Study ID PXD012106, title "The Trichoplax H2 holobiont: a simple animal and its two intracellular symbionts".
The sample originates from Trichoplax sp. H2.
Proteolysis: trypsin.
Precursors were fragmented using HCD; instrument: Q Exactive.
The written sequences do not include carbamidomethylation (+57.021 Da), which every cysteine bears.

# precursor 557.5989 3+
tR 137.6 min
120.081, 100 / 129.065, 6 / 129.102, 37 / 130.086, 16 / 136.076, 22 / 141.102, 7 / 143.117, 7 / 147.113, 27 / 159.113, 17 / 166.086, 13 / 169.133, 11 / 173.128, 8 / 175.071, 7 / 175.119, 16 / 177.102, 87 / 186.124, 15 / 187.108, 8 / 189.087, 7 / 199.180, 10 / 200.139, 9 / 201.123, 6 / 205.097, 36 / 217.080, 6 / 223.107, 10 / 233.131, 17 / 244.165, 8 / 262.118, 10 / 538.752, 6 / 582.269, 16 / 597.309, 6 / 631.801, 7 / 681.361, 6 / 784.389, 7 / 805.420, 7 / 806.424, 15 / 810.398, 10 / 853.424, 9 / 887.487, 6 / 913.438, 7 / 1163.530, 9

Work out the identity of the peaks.
y1 +K (147.113), y7 (784.389), y8 +E (913.438), y9^2 +Y (538.752), y10 +S (1163.530), y10^2 (582.269), y11^2 +V (631.801), b2 +GF (205.097), b3 +G (262.118), y1-H2O (129.102), y1-NH3 (130.086), a2 (177.102), int(VS-CO) (159.113), int(VS) (187.108), imm F (120.081), imm Y (136.076)

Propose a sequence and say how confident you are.
GFGFVSYETHEAAQK (prob. 0.99)

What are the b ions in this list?
b2 and b3.

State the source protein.
Polyadenylate-binding protein (TRIADDRAFT_27786, B3S125, Trichoplax adhaerens), residues 241 to 255.

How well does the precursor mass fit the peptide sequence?
The mass error is +0.7 ppm, as the calculated m/z is 557.5985.